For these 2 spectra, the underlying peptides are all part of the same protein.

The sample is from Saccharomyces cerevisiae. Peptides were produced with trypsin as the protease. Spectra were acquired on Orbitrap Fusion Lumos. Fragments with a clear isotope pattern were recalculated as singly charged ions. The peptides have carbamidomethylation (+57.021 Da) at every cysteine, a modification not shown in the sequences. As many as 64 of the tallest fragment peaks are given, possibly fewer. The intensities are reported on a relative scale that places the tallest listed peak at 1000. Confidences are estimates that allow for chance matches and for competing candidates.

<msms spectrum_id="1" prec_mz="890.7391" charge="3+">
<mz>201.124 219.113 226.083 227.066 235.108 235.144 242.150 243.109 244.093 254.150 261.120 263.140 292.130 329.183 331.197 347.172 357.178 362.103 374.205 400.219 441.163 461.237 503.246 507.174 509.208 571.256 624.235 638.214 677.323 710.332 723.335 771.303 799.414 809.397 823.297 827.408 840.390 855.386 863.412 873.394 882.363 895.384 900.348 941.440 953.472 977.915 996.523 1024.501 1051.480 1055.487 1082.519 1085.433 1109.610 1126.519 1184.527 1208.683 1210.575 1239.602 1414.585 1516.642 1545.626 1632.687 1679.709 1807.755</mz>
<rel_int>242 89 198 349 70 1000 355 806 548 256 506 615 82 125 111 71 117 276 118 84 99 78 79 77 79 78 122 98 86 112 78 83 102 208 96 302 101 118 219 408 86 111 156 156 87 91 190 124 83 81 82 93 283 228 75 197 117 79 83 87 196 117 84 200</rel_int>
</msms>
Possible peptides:
1. YVMDDFEGQTSDKYQFALASLQN: 99%
Identified fragments:
m/z 235.144: a2
m/z 243.109: y2-H2O
m/z 244.093: y2-NH3
m/z 261.120: y2
m/z 263.140: b2
m/z 329.183: int(SLQ)
m/z 347.172: int(QFA)
m/z 357.178: y3-NH3
m/z 362.103: int(MDD)
m/z 374.205: y3
m/z 400.219: int(ASLQ)
m/z 461.237: y4
m/z 507.174: int(DDFE)
m/z 509.208: b4
m/z 624.235: b5
m/z 771.303: b6
m/z 895.384: b15-H2O++
m/z 900.348: b7
m/z 977.915: b16++
m/z 1085.433: b9
m/z 1516.642: b13
m/z 1679.709: b14
m/z 1807.755: b15

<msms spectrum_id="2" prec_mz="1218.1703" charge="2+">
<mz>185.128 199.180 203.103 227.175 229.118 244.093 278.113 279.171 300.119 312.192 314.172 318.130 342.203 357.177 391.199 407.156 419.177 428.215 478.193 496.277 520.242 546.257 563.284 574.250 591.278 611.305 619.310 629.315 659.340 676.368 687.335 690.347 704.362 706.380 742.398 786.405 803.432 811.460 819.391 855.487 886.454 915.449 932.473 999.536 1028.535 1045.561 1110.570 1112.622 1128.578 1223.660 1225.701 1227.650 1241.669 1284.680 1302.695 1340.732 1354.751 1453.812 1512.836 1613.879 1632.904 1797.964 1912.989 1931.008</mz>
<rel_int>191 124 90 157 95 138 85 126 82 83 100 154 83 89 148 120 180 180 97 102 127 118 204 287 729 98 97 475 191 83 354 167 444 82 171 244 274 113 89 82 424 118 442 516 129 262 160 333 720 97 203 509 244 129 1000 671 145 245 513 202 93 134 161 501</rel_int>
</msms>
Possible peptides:
1. AIENYLVELKEPLTTTDLILF: 99%
Identified fragments:
m/z 185.128: b2
m/z 199.180: int(LI-CO)
m/z 203.103: int(TT)
m/z 227.175: int(LI)
m/z 229.118: int(VE)
m/z 244.093: int(EN)
m/z 278.113: int(NY)
m/z 279.171: y2
m/z 300.119: int(TTD-H2O)
m/z 312.192: int(PLT)
m/z 314.172: b3
m/z 318.130: int(TTD)
m/z 342.203: int(LVE)
m/z 357.177: int(IEN)
m/z 391.199: int(NYL)
m/z 407.156: int(ENY)
m/z 419.177: int(TTTD)
m/z 428.215: b4
m/z 520.242: int(IENY)
m/z 563.284: a5
m/z 574.250: b5-NH3
m/z 591.278: b5
m/z 629.315: int(PLTTTD)
m/z 676.368: a6
m/z 687.335: b6-NH3
m/z 704.362: b6
m/z 786.405: b7-NH3
m/z 803.432: b7
m/z 915.449: b8-NH3
m/z 932.473: b8
m/z 1028.535: b9-NH3
m/z 1045.561: b9
m/z 1284.680: b11-H2O
m/z 1302.695: b11
m/z 1512.836: b13
m/z 1613.879: b14
m/z 1632.904: y14
m/z 1797.964: b16-H2O
m/z 1912.989: b17-H2O
m/z 1931.008: b17

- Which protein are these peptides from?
  Methionine--tRNA ligase, cytoplasmic (MES1, P00958).

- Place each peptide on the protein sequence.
  YVMDDFEGQTSDKYQFALASLQN (67-89), AIENYLVELKEPLTTTDLILF (108-128).

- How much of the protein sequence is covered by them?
  44 of the 751 residues, or 6%.